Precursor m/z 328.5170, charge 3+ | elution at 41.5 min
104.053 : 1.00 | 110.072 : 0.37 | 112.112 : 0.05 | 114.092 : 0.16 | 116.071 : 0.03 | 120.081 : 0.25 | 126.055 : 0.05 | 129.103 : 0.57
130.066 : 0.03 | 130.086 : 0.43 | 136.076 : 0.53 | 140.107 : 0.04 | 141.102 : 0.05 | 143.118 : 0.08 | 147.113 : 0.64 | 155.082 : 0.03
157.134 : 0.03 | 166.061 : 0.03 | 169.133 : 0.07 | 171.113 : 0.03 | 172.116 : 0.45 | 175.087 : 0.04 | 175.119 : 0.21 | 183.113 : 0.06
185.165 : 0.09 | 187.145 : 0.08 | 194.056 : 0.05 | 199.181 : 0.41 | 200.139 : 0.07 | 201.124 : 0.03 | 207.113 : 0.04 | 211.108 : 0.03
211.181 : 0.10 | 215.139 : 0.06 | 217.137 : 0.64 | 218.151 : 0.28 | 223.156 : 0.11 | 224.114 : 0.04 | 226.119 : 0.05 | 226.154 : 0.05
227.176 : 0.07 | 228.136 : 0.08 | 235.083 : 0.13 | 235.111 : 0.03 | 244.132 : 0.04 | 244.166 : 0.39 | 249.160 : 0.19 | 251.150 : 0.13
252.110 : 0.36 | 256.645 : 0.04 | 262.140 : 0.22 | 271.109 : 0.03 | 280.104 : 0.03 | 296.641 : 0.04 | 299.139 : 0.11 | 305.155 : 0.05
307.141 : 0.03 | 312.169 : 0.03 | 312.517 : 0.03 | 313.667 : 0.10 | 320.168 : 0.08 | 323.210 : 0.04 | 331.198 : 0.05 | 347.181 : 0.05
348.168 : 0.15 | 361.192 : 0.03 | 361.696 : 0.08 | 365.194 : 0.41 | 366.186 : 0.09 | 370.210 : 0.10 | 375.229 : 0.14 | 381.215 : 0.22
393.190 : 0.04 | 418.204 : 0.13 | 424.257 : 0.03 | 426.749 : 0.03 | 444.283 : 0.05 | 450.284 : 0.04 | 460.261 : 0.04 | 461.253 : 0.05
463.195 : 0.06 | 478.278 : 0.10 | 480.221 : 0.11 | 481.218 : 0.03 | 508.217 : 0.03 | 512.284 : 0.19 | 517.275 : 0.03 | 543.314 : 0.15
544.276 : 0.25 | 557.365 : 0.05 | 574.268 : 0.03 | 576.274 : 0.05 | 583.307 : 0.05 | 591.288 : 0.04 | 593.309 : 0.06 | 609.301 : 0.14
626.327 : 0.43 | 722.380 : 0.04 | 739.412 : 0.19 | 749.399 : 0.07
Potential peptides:
1) MIINHIDK | 0.99
Elemental formula: C43H74N12O12S | Calculated monoisotopic mass: 982.5270 Da | Explained intensity: 45% | Bonds covered: 7 of 7 | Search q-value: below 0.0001 | Protein: T-complex protein 1 subunit theta (791084, A1YM11) | Protein positions: 55-62 | Taxon: Bombyx mori
Peak identities: imm M (104.053), imm H (110.072), y1-H2O (129.103), y1-NH3 (130.086), y1 (147.113), a2 (217.137), y2-H2O (244.132), y4^2+ (256.645), y2 (262.140), y5-NH3^2+ (305.155), y5^2+ (313.667), y6-NH3^2+ (361.696), int. INH (365.194), y6^2+ (370.210), y3 (375.229), y7^2+ (426.749), int. IINH (478.278), int. NHID (480.221), y4 (512.284), y5-NH3 (609.301), y5 (626.327), y6-NH3 (722.380), y6 (739.412)

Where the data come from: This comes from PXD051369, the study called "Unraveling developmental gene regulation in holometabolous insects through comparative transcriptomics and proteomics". Taxon: Bombyx mori. Digestion was done with trypsin. The mass spectrometer used was Orbitrap Exploris 480, with HCD as the fragmentation method.